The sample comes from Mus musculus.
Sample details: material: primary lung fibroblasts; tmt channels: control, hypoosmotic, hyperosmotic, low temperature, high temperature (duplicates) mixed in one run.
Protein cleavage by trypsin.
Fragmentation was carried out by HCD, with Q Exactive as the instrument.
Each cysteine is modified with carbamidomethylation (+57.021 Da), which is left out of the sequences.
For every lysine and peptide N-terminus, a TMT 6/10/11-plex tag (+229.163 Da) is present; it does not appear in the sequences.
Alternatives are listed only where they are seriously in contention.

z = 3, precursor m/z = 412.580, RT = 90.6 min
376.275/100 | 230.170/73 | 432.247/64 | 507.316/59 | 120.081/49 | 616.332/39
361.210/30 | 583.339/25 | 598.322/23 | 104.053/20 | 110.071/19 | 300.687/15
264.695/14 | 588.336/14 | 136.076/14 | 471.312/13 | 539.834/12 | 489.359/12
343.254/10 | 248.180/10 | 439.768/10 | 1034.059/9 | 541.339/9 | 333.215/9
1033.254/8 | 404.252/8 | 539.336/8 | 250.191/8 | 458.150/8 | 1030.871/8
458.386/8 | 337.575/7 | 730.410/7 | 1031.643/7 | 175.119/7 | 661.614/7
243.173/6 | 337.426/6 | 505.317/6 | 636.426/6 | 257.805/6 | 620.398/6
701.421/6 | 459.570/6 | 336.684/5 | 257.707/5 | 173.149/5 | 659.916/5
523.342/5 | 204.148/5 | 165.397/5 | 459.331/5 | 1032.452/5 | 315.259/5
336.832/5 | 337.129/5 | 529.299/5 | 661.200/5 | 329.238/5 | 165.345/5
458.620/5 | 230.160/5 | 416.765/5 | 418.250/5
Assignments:
376.275	y1
230.170	tag ion
432.247	b2
507.316	y2
616.332	b4
361.210	b1
598.322	b4-H2O
104.053	imm(M)
588.336	a4
333.215	a1
404.252	a2
620.398	y3
529.299	b3
Leading candidate: MAPSIMK (99%)
Theoretical neutral mass: 1234.7183 Da
Explained intensity: 51%
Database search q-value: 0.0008
Source protein: Syntenin-1 (Sdcbp, O08992)
Location: 283-289
Taxon: Mus musculus
Precursor neutral mass: 1234.718 Da